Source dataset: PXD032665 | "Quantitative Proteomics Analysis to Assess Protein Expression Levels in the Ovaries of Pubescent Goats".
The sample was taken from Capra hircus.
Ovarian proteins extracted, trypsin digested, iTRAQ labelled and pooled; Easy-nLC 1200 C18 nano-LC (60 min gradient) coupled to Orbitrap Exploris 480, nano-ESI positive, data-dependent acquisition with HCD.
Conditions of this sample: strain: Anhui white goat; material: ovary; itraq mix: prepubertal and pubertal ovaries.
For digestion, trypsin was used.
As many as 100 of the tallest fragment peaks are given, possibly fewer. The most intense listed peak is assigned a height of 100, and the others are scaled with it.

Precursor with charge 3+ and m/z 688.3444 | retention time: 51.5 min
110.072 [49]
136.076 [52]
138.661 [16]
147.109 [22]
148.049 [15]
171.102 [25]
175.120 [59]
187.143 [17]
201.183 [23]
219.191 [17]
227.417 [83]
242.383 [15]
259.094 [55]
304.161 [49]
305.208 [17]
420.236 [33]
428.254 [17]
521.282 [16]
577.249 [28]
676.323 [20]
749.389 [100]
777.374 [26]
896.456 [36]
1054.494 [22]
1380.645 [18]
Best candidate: [+304.2054]-DTIDFLNYTVSADER
Match confidence: confident
PTMs: an iTRAQ 8-plex tag on the N-terminus | Mass error: -2.3 ppm | Explained intensity: 55% | Neutral mass: 2062.011 Da | Order not shown by the fragments: I3-D4, N7-Y8, S11-D13
Matched peaks: Y immonium (136.076), y1 (175.120), y2 (304.161), intact tag (305.208), b1 (420.236), b2 (521.282), y5 (577.249), y6 (676.323), b4 (749.389), y7 (777.374), b5 (896.456), y9 (1054.494)